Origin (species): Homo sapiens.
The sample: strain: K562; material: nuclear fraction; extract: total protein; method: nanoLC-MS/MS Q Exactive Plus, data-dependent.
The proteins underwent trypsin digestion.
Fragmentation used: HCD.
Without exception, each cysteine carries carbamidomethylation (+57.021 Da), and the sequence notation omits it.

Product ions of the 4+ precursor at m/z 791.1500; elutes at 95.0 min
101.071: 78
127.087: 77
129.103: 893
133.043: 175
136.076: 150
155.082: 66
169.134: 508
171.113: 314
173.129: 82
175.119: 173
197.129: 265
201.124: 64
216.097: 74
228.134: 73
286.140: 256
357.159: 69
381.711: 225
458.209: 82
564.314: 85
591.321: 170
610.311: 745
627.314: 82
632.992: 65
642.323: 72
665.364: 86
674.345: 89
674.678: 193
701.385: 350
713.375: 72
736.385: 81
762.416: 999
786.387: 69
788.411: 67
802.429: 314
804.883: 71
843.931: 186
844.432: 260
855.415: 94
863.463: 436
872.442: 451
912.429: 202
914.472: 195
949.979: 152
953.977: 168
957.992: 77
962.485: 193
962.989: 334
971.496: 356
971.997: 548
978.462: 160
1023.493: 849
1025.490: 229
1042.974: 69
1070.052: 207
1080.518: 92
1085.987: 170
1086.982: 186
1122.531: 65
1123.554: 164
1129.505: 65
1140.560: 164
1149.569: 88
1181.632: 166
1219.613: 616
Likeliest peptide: KVSGTLDTPEKTVDSQGPTPVCTPTFLER picked at isotope +1 (confidence 0.90)
Mods: only the fixed ones
Chemical formula: C136H222N36O48S
Theoretical neutral mass: 3159.5758 Da
Bonds covered: 12 of 28
Protein: MKI67 FHA domain-interacting nucleolar phosphoprotein (NIFK, Q9BYG3)
Organism: Homo sapiens
Ion assignments:
Q immonium: 101.071
internal-GP-28: 127.087
C(cam) immonium: 133.043
internal-GP: 155.082
internal-PV-28: 169.134
internal-TV-28: 173.129
y1: 175.119
internal-PV: 197.129
internal-TV: 201.124
internal-SQ: 216.097
b5-18^2: 228.134
internal-PVC: 357.159
y6^2: 381.711
internal-TPVC: 458.209
y4: 564.314
y10^2: 610.311
y5: 665.364
b7: 701.385
b21^3: 713.375
b14^2: 736.385
y6: 762.416
b8: 802.429
b16^2: 843.931
b16^2 isotope: 844.432
y7: 863.463
b17^2: 872.442
b19-18^2: 962.485
b19-18^2 isotope: 962.989
b19^2: 971.496
b19^2 isotope: 971.997
y8: 1023.493
b22-18^2: 1140.560
b22^2: 1149.569
y10: 1219.613